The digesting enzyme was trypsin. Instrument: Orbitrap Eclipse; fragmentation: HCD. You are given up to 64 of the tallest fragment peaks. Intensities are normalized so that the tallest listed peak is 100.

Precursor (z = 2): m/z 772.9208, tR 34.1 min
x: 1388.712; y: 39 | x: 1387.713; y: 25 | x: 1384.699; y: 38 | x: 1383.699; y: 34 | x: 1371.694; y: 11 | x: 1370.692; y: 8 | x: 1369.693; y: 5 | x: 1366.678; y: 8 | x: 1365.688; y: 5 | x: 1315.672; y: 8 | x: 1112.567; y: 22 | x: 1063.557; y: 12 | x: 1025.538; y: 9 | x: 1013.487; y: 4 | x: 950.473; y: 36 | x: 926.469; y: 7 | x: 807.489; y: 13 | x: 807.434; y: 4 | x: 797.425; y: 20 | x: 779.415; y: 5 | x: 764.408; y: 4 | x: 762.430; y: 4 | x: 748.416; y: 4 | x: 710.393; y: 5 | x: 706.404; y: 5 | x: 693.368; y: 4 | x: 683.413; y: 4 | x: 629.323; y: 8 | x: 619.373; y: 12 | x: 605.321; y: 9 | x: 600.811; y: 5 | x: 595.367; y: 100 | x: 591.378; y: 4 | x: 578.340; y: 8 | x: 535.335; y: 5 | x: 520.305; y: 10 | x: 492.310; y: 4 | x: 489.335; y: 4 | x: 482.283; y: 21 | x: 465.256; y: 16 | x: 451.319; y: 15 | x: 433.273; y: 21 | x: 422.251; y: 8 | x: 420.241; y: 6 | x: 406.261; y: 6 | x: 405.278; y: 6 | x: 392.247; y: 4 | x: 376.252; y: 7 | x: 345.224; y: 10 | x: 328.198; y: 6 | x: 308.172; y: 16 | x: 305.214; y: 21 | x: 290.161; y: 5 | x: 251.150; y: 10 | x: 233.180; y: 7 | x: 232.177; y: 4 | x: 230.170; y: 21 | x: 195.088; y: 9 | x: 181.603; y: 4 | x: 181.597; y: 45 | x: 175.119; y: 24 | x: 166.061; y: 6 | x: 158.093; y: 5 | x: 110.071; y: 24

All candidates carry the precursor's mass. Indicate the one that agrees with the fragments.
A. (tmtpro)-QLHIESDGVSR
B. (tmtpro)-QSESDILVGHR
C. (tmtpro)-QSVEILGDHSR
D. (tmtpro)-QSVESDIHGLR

D; (tmtpro)-QSVESDIHGLR. Tally of matched b and y ions: 4 for A, 5 for B, 9 for C and 17 for D.

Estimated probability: 99%
Assignments: 110.07 = imm. H, 158.09 = y1-NH3, 175.12 = y1, 195.09 = int HG, 251.15 = int IH, 305.21 = intact tag, 308.17 = int IHG, 328.20 = y3-NH3, 345.22 = y3, 405.28 = a1, 433.27 = b1, 465.26 = y4-NH3, 482.28 = y4, 492.31 = a2, 520.31 = b2, 578.34 = y5-NH3, 591.38 = a3, 595.37 = y5, 600.81 = b8++, 619.37 = b3, 629.32 = b9++, 693.37 = y6-NH3, 710.39 = y6, 748.42 = b4, 764.41 = parent-NH3++, 779.42 = y7-H2O, 797.43 = y7, 926.47 = y8, 950.47 = b6, 1025.54 = y9, 1063.56 = b7, 1112.57 = y10